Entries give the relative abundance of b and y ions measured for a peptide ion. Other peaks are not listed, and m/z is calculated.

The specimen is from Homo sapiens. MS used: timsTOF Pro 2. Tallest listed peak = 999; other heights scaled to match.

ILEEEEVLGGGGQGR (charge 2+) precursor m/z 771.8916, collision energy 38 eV
800.437 <999> = y9
485.261 <905> = b4
531.263 <853> = y6
588.285 <747> = y7
842.414 <627> = b7
701.369 <519> = y8
356.218 <416> = b3
743.346 <372> = b6
1069.541 <349> = b10
417.220 <316> = y4
1316.608 <293> = y13
474.242 <281> = y5
614.303 <264> = b5
1058.522 <234> = y11
1187.565 <223> = y12
929.480 <211> = y10
955.498 <144> = b8
1126.563 <144> = b11

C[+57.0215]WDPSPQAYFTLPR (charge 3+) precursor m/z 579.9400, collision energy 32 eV
646.229 <999> = b5
486.303 <811> = y4
633.372 <757> = y5
462.144 <705> = b3
546.795 <536> = y9(2+)
272.172 <484> = y2
385.256 <481> = y3
796.435 <469> = y6
867.472 <415> = y7
1105.441 <345> = b9
347.117 <330> = b2
995.531 <279> = y8
942.377 <266> = b8
559.197 <170> = b4

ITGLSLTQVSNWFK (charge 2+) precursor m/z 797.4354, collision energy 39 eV
681.336 <999> = y5
1009.510 <850> = y8
1379.732 <760> = y12
686.408 <723> = b7
472.277 <701> = b5
1209.626 <656> = y10
1122.594 <544> = y9
814.467 <470> = b8
594.303 <432> = y4
385.245 <336> = b4
585.361 <283> = b6

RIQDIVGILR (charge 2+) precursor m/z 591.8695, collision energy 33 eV
270.192 <999> = b2
895.536 <914> = b8
513.278 <829> = b4
913.547 <794> = y8
782.452 <737> = b7
725.430 <687> = b6
1008.620 <617> = b9
670.461 <553> = y6
1026.631 <283> = y9

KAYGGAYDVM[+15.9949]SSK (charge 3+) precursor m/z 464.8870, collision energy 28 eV
468.212 <999> = y4
548.283 <878> = b6
487.218 <641> = y9(2+)
423.189 <600> = y7(2+)
321.177 <536> = y3
234.145 <533> = y2
477.246 <460> = b5
826.373 <405> = b8
420.224 <390> = b4
682.308 <367> = y6
567.281 <364> = y5
916.408 <335> = y8
925.441 <319> = b9
711.346 <281> = b7
845.371 <239> = y7

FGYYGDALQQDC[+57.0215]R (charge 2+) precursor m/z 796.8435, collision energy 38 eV
706.294 <999> = y5
703.272 <653> = b6
531.224 <578> = b4
335.150 <570> = y2
368.160 <536> = b3
819.378 <452> = y6
1062.463 <452> = y9
578.235 <441> = y4
890.415 <433> = y7
1015.452 <410> = b9
450.177 <388> = y3
887.393 <342> = b8
774.309 <338> = b7
1225.527 <338> = y10
1005.442 <281> = y8